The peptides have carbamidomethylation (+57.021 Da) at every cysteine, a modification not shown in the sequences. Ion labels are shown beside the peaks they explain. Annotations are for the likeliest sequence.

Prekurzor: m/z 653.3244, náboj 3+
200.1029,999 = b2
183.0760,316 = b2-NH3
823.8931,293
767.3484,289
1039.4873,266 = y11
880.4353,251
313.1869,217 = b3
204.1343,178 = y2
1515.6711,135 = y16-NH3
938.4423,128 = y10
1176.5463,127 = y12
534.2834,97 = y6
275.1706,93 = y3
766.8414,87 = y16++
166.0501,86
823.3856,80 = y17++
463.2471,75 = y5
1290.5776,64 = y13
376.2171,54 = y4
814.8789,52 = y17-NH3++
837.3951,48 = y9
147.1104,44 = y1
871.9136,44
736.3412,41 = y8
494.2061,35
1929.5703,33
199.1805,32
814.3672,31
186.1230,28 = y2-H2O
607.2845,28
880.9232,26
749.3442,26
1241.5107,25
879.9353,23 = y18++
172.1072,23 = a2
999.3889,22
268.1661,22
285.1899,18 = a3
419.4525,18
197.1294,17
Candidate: AQILGNANHTTTSDASTAGK (near certain, 99%)
Modifications: none
Monoisotopic mass: 1956.9501 Da
Error: +0.7 ppm
Explained intensity: 71%
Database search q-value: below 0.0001
Protein: Uncharacterized protein (SMACR_00375, A0A8S8ZR88)
Organism: Sordaria macrospora
Precursor neutral mass: 1956.951 Da
Order taken from the database: A1-Q2, G5-A7, S13-D14

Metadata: The sample derives from Sordaria macrospora. The digesting enzyme was trypsin.